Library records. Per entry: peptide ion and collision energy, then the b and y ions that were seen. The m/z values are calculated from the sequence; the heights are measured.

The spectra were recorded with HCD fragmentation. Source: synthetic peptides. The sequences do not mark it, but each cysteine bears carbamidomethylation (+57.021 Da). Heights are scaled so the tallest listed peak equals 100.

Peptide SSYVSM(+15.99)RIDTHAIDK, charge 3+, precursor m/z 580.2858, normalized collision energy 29
147.113;34 "y1"
175.071;24 "b2"
262.140;16 "y2"
338.135;13 "b3"
342.687;9 "y6++"
375.224;10 "y3"
437.203;5 "b4"
446.261;7 "y4"
578.769;8 "b10++"
583.320;5 "y5"
608.311;7 "y10++"
647.298;5 "b11++"
651.827;97 "y11++"
684.367;14 "y6"
701.361;100 "y12++"
782.893;94 "y13++"
796.872;4 "b14++"
799.394;9 "y7"
826.409;21 "y14++"
912.479;12 "y8"
1055.483;4 "b9"

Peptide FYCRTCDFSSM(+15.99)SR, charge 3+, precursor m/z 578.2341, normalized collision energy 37
175.119;83 "y1"
262.151;35 "y2"
311.139;13 "b2"
409.186;10 "y3"
496.218;49 "y4"
583.250;100 "y5"
631.766;11 "y10++"
662.758;9 "b10++"
711.782;95 "y11++"
730.319;43 "y6"
793.313;82 "y12++"
1003.376;99 "b7"
1106.424;12 "y9"

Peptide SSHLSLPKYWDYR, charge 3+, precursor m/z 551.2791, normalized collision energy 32
175.071;2 "b2"
175.119;5 "y1"
312.130;24 "b3"
338.182;100 "y2"
401.680;4 "y5++"
425.214;13 "b4"
453.209;15 "y3"
465.727;2 "y6++"
507.274;4 "b9++"
512.246;13 "b5"
514.253;23 "y7++"
570.795;6 "y8++"
614.311;10 "y9++"
625.330;14 "b6"
639.289;40 "y4"
657.828;3 "b11++"
670.854;10 "y10++"
722.383;2 "b7"
739.383;7 "y11++"
802.352;53 "y5"
850.478;1 "b8"
930.447;11 "y6"
1027.500;13 "y7"
1140.584;1 "y8"
1227.616;2 "y9"

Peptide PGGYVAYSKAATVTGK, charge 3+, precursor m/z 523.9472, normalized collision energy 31
147.113;14 "y1"
155.081;22 "b2"
204.134;32 "y2"
212.103;14 "b3"
305.182;38 "y3"
375.166;34 "b4"
388.237;14 "y8++"
404.250;9 "y4"
431.753;15 "y9++"
462.235;1 "b9++"
474.235;31 "b5"
497.753;8 "b10++"
505.298;18 "y5"
513.285;16 "y10++"
533.272;3 "b11++"
545.272;47 "b6"
548.803;24 "y11++"
576.335;32 "y6"
583.796;3 "b12++"
598.338;20 "y12++"
633.330;1 "b13++"
647.372;66 "y7"
679.869;6 "y13++"
683.854;1 "b14++"
708.380;28 "y14++"
712.364;1 "b15++"
736.891;100 "y15++"
775.467;16 "y8"
795.367;5 "b8"
862.499;23 "y9"
923.462;2 "b9"
1025.563;13 "y10"
1065.536;1 "b11"
1096.600;13 "y11"
1195.668;2 "y12"

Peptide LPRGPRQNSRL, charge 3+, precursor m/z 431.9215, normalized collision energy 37
132.102;32 "y1"
339.214;72 "b6++"
460.265;36 "b8++"
464.260;100 "y8++"
489.278;67 "y4"
590.837;52 "y10++"

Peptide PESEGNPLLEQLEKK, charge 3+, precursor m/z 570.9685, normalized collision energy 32
147.113;25 "y1"
227.103;29 "b2"
275.208;21 "y2"
314.135;6 "b3"
404.250;7 "y3"
444.263;8 "y7++"
517.334;10 "y4"
549.332;20 "y9++"
614.242;100 "b6"
634.864;5 "y11++"
645.393;13 "y5"
742.901;29 "y13++"
774.436;43 "y6"
807.423;11 "y14++"
824.378;7 "b8"
887.520;64 "y7"
1000.604;6 "y8"
1097.656;18 "y9"

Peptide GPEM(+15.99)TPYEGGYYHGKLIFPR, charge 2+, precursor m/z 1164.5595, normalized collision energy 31
155.081;13 "b2"
175.119;20 "y1"
272.172;38 "y2"
284.124;32 "b3"
419.240;47 "y3"
431.159;20 "b4"
532.207;20 "b5"
532.324;14 "y4"
645.408;15 "y5"
830.525;48 "y7"
898.960;100 "y15++"
949.483;14 "y16++"
967.584;43 "y8"
1130.647;27 "y9"
1350.732;17 "y11"
1407.753;77 "y12"
1536.796;27 "y13"
1796.912;55 "y15"